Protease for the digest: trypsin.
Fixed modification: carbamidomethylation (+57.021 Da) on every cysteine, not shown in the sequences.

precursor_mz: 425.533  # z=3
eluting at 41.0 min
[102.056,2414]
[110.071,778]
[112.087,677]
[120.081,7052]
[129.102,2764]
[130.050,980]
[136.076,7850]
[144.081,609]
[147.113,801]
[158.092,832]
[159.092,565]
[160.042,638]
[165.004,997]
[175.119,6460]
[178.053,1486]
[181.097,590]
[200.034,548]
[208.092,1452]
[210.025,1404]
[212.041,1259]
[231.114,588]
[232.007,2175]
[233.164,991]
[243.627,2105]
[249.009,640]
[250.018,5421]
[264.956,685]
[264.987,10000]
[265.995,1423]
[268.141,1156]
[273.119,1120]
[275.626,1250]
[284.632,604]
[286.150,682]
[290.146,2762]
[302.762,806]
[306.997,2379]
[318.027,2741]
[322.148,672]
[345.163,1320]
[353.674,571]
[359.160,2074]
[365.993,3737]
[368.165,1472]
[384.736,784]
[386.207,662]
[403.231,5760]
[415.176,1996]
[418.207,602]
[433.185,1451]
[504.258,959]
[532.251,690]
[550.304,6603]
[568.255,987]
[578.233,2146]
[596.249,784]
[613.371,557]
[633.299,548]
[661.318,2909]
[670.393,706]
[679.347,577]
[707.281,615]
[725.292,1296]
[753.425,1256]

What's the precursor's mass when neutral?
Taking the proton mass 1.00728 off the m/z and then multiplying by 3 gives 1273.577 Da.

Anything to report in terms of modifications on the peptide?
Yes, the peptide is modified: oxidation on M3.

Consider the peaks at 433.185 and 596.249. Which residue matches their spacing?
That is a gap of 163.064, so it matches tyrosine (Y) (residue mass 163.063).

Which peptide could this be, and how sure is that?
* ERM[Oxidation]YEFLDR, probability 99%

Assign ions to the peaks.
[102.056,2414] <a1>
[110.071,778] <none>
[112.087,677] <immonium R-NH3>
[120.081,7052] <immonium F>
[129.102,2764] <none>
[130.050,980] <none>
[136.076,7850] <immonium Y>
[144.081,609] <none>
[147.113,801] <none>
[158.092,832] <y1-NH3>
[159.092,565] <none>
[160.042,638] <none>
[165.004,997] <none>
[175.119,6460] <y1>
[178.053,1486] <none>
[181.097,590] <none>
[200.034,548] <none>
[208.092,1452] <b3-H2O^2>
[210.025,1404] <none>
[212.041,1259] <none>
[231.114,588] <none>
[232.007,2175] <none>
[233.164,991] <none>
[243.627,2105] <none>
[249.009,640] <none>
[250.018,5421] <none>
[264.956,685] <none>
[264.987,10000] <none>
[265.995,1423] <none>
[268.141,1156] <b2-H2O>
[273.119,1120] <y2-NH3>
[275.626,1250] <none>
[284.632,604] <none>
[286.150,682] <b2>
[290.146,2762] <y2>
[302.762,806] <none>
[306.997,2379] <none>
[318.027,2741] <none>
[322.148,672] <none>
[345.163,1320] <none>
[353.674,571] <none>
[359.160,2074] <none>
[365.993,3737] <none>
[368.165,1472] <none>
[384.736,784] <none>
[386.207,662] <y3-NH3>
[403.231,5760] <y3>
[415.176,1996] <b3-H2O>
[418.207,602] <none>
[433.185,1451] <b3>
[504.258,959] <none>
[532.251,690] <b4-CH4SO>
[550.304,6603] <y4>
[568.255,987] <a4>
[578.233,2146] <b4-H2O>
[596.249,784] <b4>
[613.371,557] <none>
[633.299,548] <none>
[661.318,2909] <y5-H2O>
[670.393,706] <none>
[679.347,577] <y5>
[707.281,615] <b5-H2O>
[725.292,1296] <b5>
[753.425,1256] <none>

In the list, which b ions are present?
b2, b3, b4 and b5.

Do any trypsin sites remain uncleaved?
Missed cleavages: 1; C-terminal to R2.

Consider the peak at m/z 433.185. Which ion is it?
The ion observed at m/z 433.185 is b3. It represents the first 3 residues (ERM), charge 1+.

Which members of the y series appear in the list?
y1, y2, y3, y4 and y5.